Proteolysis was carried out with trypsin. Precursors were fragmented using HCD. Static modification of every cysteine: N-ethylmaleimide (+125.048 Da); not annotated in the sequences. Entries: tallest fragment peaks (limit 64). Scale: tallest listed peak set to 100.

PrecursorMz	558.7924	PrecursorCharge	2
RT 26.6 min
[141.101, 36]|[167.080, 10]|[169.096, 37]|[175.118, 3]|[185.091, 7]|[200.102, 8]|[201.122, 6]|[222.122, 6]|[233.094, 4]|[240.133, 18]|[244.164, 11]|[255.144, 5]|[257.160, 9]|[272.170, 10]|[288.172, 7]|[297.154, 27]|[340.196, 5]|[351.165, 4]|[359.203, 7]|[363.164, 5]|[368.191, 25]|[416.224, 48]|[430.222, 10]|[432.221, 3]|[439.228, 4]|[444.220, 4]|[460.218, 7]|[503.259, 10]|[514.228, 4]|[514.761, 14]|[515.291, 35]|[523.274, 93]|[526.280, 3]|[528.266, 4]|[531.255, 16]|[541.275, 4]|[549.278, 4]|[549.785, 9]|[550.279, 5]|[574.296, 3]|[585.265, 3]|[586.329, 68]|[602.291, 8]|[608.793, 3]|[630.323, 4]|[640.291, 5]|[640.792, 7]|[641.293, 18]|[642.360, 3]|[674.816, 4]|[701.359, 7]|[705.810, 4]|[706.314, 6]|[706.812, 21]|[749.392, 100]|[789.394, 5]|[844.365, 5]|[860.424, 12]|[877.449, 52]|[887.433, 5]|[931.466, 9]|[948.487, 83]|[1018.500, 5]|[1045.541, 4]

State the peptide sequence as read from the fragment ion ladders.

Precursor: m/z 558.7924; charge: 2+; neutral mass: 1115.570 Da.

y series (read from the C-terminus; start 19.018, water plus a proton):
y1 175.118: +156.100 = R
y2 272.170: +97.052 = P
y3 359.203: +87.033 = S
y4 416.224: +57.021 = G
y5 515.291: +99.067 = V
y6 586.329: +71.038 = A
y7 749.392: +163.063 = Y
y8 877.449: +128.057 = Q
y9 948.487: +71.038 = A
y10 1045.541: +97.054 = P
The last y ion falls 71.04 short of MH+, which corresponds to A

For the b series, read from the N-terminus and start from a proton (1.007):
b2 169.096: +168.089 = possibly A + P
b3 240.133: +71.037 = A
b4 368.191: +128.058 = Q
b5 531.255: +163.064 = Y
b6 602.291: +71.036 = A
b7 701.359: +99.068 = V

matched_peptide = APAQYAVGSPR; calculated_mass = 1115.572 Da.

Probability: 99%
Peak annotations: [(141.10, "a2"), (167.08, "int SP-H2O"), (169.10, "b2"), (175.12, "y1"), (185.09, "int SP"), (200.10, "int AQ"), (222.12, "b3-H2O"), (240.13, "b3"), (255.14, "y2-NH3"), (272.17, "y2"), (297.15, "int PAQ"), (340.20, "a4"), (351.17, "b4-NH3"), (359.20, "y3"), (363.16, "int AQY"), (368.19, "b4"), (416.22, "y4"), (430.22, "y8-H2O 2+"), (439.23, "y8 2+"), (460.22, "int PAQY"), (503.26, "a5"), (514.23, "b5-NH3"), (514.76, "y10-NH3 2+"), (515.29, "y5"), (523.27, "y10 2+"), (531.26, "b5"), (549.79, "parent-H2O 2+"), (550.28, "parent-NH3 2+"), (574.30, "a6"), (585.27, "b6-NH3"), (586.33, "y6"), (602.29, "b6"), (630.32, "int PAQYAV"), (701.36, "b7"), (749.39, "y7"), (860.42, "y8-NH3"), (877.45, "y8"), (931.47, "y9-NH3"), (948.49, "y9"), (1045.54, "y10")]